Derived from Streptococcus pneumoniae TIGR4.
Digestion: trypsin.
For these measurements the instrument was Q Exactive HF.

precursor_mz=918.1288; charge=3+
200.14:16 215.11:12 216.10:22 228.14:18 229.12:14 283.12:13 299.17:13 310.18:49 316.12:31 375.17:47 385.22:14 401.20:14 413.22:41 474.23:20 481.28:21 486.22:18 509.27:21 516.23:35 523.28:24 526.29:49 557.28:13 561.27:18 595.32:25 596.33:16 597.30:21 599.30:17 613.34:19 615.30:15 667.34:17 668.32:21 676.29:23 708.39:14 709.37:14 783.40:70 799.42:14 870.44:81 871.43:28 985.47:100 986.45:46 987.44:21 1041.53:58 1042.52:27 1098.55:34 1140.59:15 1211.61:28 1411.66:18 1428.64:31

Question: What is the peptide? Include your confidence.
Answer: LGQNISLAEDVAIDTNIDSPYNVYK
Reliability: 0.99

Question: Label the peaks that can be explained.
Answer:
985.47 y8
870.44 y7
783.40 y6
1041.53 b10
310.18 y2
526.29 b5
375.17 internal-PYN
413.22 b4
1098.55 y9
595.32 b6-H2O
523.28 y4
216.10 internal-TN
509.27 b5-NH3
613.34 b6
228.14 internal-NI
1411.66 y12-NH3
200.14 internal-NI-CO
1140.59 b11
229.12 internal-ID
385.22 a4
299.17 b3

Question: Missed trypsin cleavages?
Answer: Missed cleavages: none.

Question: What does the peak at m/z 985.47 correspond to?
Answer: The ion y8 accounts for m/z 985.47: the last 8 residues (DSPYNVYK), charge 1+.

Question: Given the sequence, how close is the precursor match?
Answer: The calculated m/z equals 918.1274; accordingly, the error equals +1.5 ppm.

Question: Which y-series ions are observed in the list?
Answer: y2, y4, y6, y7, y8 and y9.